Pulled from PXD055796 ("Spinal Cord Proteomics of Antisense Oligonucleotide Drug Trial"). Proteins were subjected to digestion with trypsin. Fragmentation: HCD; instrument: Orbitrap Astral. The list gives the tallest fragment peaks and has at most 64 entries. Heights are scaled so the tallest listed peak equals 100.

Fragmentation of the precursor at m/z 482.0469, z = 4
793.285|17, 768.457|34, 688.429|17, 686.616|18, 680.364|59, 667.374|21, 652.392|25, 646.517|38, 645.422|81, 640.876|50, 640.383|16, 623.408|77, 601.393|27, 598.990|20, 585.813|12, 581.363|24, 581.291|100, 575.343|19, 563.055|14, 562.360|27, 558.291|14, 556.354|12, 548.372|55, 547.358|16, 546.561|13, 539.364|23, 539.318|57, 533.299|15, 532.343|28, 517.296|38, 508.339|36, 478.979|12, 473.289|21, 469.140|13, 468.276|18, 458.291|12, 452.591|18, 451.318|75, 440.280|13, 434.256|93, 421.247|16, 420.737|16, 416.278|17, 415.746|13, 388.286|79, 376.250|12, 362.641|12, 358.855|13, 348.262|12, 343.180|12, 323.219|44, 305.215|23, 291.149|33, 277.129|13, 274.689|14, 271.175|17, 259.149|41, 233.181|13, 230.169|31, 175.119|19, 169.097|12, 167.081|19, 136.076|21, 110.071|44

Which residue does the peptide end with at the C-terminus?
That is lysine (K).

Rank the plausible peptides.
(+304.21)-EM(+15.99)VPAK(+304.21)PPK(+304.21)
Conf.: high, 99%

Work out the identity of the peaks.
274.689 (y2(2+)), 305.215 (cleaved tag), 323.219 (y3(2+)), 434.256 (b1), 451.318 (y1), 517.296 (b2-64), 539.364 (y4(2+)), 548.372 (y2), 581.291 (b2), 601.393 (internal-PAK(+304.21)), 623.408 (y6(2+)), 640.876 (b6(2+)), 645.422 (y3), 680.364 (b3)

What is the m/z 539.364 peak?
m/z 539.364: y4(2+), the last 4 residues (KPPK), charge 2+.

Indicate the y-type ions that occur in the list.
y1, y2, y3, y4 and y6.